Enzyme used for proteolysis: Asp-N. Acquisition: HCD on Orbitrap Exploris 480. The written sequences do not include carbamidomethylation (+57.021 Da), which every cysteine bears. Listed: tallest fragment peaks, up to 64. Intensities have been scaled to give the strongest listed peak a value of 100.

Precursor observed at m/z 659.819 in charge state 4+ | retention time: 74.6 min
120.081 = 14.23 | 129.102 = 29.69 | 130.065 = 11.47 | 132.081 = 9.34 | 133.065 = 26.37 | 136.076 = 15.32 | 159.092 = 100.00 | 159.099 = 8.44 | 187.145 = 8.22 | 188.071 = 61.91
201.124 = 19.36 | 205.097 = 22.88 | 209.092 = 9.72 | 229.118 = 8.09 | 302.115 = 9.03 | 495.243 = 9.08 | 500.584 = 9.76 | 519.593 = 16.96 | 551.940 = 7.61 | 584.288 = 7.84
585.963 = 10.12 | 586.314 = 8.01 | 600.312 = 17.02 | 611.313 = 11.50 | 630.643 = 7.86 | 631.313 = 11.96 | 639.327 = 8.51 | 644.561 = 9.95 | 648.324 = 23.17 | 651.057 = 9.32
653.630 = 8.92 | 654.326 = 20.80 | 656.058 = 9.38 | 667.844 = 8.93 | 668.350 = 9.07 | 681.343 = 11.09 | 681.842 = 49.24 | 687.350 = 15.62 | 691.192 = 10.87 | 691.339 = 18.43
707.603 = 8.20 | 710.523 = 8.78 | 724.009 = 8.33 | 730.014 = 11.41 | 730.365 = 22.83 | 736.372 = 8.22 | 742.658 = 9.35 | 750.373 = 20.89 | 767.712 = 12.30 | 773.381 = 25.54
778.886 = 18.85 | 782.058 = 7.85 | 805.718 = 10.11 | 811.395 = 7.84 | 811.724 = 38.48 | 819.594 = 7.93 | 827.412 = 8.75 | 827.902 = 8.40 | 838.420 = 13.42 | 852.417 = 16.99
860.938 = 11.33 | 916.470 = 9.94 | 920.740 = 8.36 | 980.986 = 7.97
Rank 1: DSNSRRATTPLYHGFKEVEENW, probability 99%
Formula: C115H170N34O38
Theoretical neutral mass: 2635.2415 Da
Share of listed intensity explained: 47%
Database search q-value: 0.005
Peak assignments: Imm-F at 120.081, Imm-Y at 136.076, Imm-W at 159.092, int(EV-CO) at 201.124, y1 at 205.097, int(EV) at 229.118, y2-NH3 at 302.115, b9(2+) at 495.243, b13(3+) at 500.584, b14(3+) at 519.593, b11(2+) at 600.312, b16(3+) at 611.313, b17(3+) at 654.326, b12(2+) at 681.842, b18(3+) at 687.350, b19(3+) at 730.365, b13(2+) at 750.373, b20(3+) at 773.381, b14(2+) at 778.886, b21(3+) at 811.395, b15(2+) at 852.417, b16(2+) at 916.470, b17(2+) at 980.986